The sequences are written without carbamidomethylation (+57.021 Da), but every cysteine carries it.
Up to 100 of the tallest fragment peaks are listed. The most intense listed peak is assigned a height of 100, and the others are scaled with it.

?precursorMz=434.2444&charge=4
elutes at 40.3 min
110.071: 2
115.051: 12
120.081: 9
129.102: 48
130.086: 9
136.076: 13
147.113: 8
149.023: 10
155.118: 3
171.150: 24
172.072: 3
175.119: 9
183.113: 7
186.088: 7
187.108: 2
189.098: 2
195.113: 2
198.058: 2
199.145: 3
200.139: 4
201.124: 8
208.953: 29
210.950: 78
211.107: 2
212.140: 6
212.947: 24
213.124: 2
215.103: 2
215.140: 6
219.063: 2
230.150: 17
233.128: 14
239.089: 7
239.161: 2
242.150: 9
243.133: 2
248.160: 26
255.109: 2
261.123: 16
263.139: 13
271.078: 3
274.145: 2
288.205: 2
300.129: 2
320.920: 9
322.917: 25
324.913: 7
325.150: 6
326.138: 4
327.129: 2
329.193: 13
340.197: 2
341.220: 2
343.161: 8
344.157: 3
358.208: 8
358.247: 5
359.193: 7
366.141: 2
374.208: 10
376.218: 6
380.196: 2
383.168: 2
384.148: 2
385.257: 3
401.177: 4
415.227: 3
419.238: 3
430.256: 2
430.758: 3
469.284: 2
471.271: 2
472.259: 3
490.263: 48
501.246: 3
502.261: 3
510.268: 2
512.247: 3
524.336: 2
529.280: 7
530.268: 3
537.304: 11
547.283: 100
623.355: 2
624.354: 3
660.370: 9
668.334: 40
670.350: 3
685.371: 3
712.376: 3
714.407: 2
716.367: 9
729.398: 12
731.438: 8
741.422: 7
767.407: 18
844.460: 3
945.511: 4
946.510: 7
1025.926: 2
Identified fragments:
129.102 → y1-18
130.086 → y1-17
136.076 → Imm-Y
147.113 → y1
172.072 → int GGG
212.140 → b2-18
213.124 → b2-17
230.150 → b2
248.160 → y2
274.145 → y6(2+)
300.129 → int GGGQ
341.220 → b3-17
343.161 → int QVD
344.157 → int GGQT
358.208 → y3-18
358.247 → b3
359.193 → y3-17
374.208 → int PYI
376.218 → y3
415.227 → y4-18
430.256 → b7(2+)
430.758 → b7(2+) 13C
471.271 → b8-17(2+)
490.263 → y5
529.280 → y6-18
537.304 → b9(2+)
547.283 → y6
660.370 → y7
716.367 → int PYIQVD
731.438 → b6
Ranked matches:
  KTKPYIQVDIGGGQTK via the M+1 peak: 90%
Molecular formula: C77H129N21O24
Matched intensity: 42%
Observed mass: 1732.948 Da (M+1 peak)

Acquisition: Species of origin: Homo sapiens. The protein sample was treated with trypsin for digestion. Fragmentation used: HCD.